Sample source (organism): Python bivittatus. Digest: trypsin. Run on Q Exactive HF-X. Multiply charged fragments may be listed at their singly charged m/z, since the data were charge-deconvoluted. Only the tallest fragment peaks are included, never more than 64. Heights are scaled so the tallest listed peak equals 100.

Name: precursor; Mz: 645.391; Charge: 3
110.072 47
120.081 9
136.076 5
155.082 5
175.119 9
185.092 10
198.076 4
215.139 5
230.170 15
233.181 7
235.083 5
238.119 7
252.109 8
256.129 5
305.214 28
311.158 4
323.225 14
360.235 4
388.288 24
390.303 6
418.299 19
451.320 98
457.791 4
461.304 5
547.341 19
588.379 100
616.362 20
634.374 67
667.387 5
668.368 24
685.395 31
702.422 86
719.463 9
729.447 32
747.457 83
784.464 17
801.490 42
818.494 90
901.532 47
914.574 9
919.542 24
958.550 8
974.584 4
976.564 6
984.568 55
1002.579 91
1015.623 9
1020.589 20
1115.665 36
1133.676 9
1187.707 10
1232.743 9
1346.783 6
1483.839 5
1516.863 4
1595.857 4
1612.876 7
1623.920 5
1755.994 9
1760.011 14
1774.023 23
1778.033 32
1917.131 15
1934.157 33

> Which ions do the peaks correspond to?
- 451.320: y_1 +K[TMTpro]
- 588.379: y_2 +H
- 702.422: y_3 +N
- 801.490: y_4 +V
- 914.574: y_5 +L
- 457.791: y_5++
- 1015.623: y_6 +T
- 1187.707: y_8 +AT
- 1516.863: y_11 +ESI
- 418.299: b_1 +[TMTpro]-L
- 547.341: b_2 +E
- 634.374: b_3 +S
- 747.457: b_4 +I
- 818.494: b_5 +A
- 919.542: b_6 +T
- 1020.589: b_7 +T
- 1133.676: b_8 +L
- 1232.743: b_9 +V
- 1346.783: b_10 +N
- 1483.839: b_11 +H
- 685.395: y_3-NH3
- 784.464: y_4-NH3
- 616.362: b_3-H2O
- 729.447: b_4-H2O
- 901.532: b_6-H2O
- 1002.579: b_7-H2O
- 1115.665: b_8-H2O
- 390.303: a_1
- 719.463: a_4
- 1934.157: precursor
- 215.139: internal TL
- 252.109: internal NH
- 110.072: imm(H)
- 305.214: intact tag

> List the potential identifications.
[TMTpro]-LESIATTLVNHK[TMTpro]
Confidence in the match: 99%
Not ruled out: none in contention

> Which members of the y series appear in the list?
y1, y2, y3, y4, y5, y6, y8 and y11.

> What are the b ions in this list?
b1, b2, b3, b4, b5, b6, b7, b8, b9, b10 and b11.

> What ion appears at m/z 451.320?
The ion y_1 accounts for m/z 451.320: the last residue (K), charge 1+.